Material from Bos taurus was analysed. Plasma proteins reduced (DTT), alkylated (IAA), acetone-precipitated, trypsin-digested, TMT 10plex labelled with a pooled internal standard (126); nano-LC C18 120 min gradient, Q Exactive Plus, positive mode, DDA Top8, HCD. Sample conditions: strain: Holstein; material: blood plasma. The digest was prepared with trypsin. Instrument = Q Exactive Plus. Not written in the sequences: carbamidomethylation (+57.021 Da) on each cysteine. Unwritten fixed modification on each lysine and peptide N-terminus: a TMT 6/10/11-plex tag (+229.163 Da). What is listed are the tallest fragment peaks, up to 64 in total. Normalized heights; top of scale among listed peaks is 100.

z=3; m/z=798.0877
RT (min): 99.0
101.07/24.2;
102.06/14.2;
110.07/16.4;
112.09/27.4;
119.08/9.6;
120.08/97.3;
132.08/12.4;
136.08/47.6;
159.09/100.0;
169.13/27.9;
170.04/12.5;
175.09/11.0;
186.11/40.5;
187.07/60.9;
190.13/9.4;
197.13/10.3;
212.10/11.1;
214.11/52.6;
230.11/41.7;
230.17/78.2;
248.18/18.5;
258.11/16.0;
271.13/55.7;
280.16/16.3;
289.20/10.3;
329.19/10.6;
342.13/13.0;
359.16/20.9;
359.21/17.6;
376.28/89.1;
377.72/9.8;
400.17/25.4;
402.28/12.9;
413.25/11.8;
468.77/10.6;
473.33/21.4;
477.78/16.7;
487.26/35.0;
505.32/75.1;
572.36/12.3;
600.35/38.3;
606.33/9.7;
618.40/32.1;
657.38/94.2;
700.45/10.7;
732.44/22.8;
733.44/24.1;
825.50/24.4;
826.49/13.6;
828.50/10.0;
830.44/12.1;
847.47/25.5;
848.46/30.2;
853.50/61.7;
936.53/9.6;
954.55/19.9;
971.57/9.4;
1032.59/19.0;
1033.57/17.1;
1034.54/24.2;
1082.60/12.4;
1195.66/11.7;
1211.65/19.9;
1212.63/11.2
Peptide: EQLGPVTQEFWDN[Deamidated]LEK [weak]; alternatively EQLGPVTQEFWDNLEK at M+1 [weak]
The extra dalton could be deamidation or an isotope peak.
Protein: Apolipoprotein A-I (APOA1, P15497)
Location: 85-100
Species: Bos taurus
Measured neutral mass: 2391.241 Da
Identified fragments under the best match:
101.07/24.2 imm(Q);
102.06/14.2 imm(E);
110.07/16.4 none;
112.09/27.4 none;
119.08/9.6 none;
120.08/97.3 imm(F);
132.08/12.4 none;
136.08/47.6 none;
159.09/100.0 imm(W);
169.13/27.9 int. PV-CO;
170.04/12.5 none;
175.09/11.0 none;
186.11/40.5 none;
187.07/60.9 none;
190.13/9.4 none;
197.13/10.3 int. PV;
212.10/11.1 int. TQ-H2O;
214.11/52.6 none;
230.11/41.7 int. TQ;
230.17/78.2 intact tag;
248.18/18.5 none;
258.11/16.0 int. QE;
271.13/55.7 none;
280.16/16.3 none;
289.20/10.3 none;
329.19/10.6 none;
342.13/13.0 none;
359.16/20.9 int. TQE;
359.21/17.6 b1;
376.28/89.1 y1;
377.72/9.8 none;
400.17/25.4 none;
402.28/12.9 none;
413.25/11.8 none;
468.77/10.6 none;
473.33/21.4 none;
477.78/16.7 none;
487.26/35.0 none;
505.32/75.1 y2;
572.36/12.3 a3;
600.35/38.3 b3;
606.33/9.7 none;
618.40/32.1 y3;
657.38/94.2 b4;
700.45/10.7 none;
732.44/22.8 none;
733.44/24.1 none;
825.50/24.4 a6;
826.49/13.6 none;
828.50/10.0 none;
830.44/12.1 y5-H2O;
847.47/25.5 none;
848.46/30.2 y5;
853.50/61.7 b6;
936.53/9.6 b7-H2O;
954.55/19.9 b7;
971.57/9.4 none;
1032.59/19.0 none;
1033.57/17.1 none;
1034.54/24.2 y6;
1082.60/12.4 b8;
1195.66/11.7 none;
1211.65/19.9 b9;
1212.63/11.2 none